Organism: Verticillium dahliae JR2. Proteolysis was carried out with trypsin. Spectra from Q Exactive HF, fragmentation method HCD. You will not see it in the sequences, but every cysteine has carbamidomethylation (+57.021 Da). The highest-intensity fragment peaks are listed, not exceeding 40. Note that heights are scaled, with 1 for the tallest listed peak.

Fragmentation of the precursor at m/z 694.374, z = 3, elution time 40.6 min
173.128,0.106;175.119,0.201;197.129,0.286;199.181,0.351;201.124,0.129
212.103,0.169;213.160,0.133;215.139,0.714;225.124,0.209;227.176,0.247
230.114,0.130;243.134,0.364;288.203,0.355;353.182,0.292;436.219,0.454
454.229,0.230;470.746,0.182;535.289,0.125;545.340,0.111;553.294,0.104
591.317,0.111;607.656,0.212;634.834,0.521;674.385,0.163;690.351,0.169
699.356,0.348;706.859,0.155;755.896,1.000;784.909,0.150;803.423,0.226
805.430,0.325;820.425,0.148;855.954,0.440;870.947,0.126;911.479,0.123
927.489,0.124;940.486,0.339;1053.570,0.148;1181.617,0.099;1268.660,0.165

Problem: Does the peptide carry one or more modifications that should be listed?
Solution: No.

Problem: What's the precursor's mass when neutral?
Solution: Subtract 1.00728 from the m/z and multiply the result by 3: 2080.100 Da.

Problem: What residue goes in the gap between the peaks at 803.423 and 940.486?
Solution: Observed difference: 137.063. Matching residue: histidine (H). Residue mass: 137.059.

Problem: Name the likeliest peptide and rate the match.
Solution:
* ELQTVLESGALHEEKELR - 0.90

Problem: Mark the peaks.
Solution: [(173.128, "internal-TV-CO"), (175.119, "y1"), (201.124, "internal-TV"), (212.103, "internal-QT-H2O"), (213.160, "internal-VL"), (215.139, "a2"), (225.124, "b2-H2O"), (230.114, "internal-QT"), (243.134, "b2"), (288.203, "y2"), (353.182, "b3-H2O"), (454.229, "b4-H2O"), (470.746, "y7^2"), (545.340, "y4"), (553.294, "b5-H2O"), (591.317, "y10^2"), (634.834, "y11^2"), (674.385, "y5"), (690.351, "y12-H2O^2"), (699.356, "y12^2"), (755.896, "y13^2"), (803.423, "y6"), (805.430, "y14^2"), (855.954, "y15^2"), (911.479, "y16-NH3^2"), (940.486, "y7"), (1053.570, "y8"), (1181.617, "y10"), (1268.660, "y11")]